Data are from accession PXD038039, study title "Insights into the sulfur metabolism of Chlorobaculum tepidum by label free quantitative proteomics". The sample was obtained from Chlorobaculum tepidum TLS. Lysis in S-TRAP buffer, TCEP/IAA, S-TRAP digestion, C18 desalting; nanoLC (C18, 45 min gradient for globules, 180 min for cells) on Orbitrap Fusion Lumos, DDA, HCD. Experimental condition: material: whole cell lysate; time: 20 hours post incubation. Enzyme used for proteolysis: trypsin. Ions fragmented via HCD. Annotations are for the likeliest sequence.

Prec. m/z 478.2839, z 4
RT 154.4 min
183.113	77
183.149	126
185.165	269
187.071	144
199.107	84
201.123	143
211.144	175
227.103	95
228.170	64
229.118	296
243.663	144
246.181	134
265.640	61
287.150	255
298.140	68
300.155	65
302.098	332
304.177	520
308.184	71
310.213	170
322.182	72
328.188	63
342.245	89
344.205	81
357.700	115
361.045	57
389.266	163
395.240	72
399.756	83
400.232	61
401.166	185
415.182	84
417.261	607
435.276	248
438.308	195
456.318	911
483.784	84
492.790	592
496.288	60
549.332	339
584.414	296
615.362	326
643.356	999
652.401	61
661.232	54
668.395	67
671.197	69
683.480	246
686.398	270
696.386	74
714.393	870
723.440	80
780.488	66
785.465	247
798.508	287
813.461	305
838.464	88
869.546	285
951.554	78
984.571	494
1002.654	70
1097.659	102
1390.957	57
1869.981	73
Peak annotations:
internal LP-CO: 183.149
internal DA: 187.071
internal PE-CO: 199.107
internal ID-CO: 201.123
internal LP: 211.144
internal PE: 227.103
y2-H2O: 228.170
internal ID: 229.118
y2: 246.181
b2-NH3: 287.150
internal PEA: 298.140
internal EAV: 300.155
internal DAD: 302.098
b2: 304.177
internal PLV: 310.213
b5++: 322.182
internal VID: 328.188
y6++: 342.245
b6++: 357.700
a3: 389.266
y7++: 399.756
b3-NH3: 400.232
internal DADV: 401.166
internal IDAD: 415.182
b3: 417.261
y8++: 435.276
y4-H2O: 438.308
y4: 456.318
y9-H2O++: 483.784
y9++: 492.790
internal RLPE: 496.288
y10++: 549.332
y5: 584.414
a5: 615.362
b5: 643.356
y6: 683.480
a6: 686.398
b6-H2O: 696.386
b6: 714.393
a7: 785.465
y7: 798.508
b7: 813.461
y8: 869.546
y9: 984.571
y10: 1097.659
Putative peptide: FRLPEAVIDADVKPLVK
ID confidence: 0.99
Other candidates: -
Mods: none
Molecular formula: C89H148N22O24
Precursor mass error: +1.5 ppm
Matched intensity: 88%
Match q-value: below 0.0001
From protein: Glutamate synthase, small subunit, putative (CT0282, Q8KFP0)
Residues: 167-183
Species: Chlorobaculum tepidum
Neutral mass: 1909.106 Da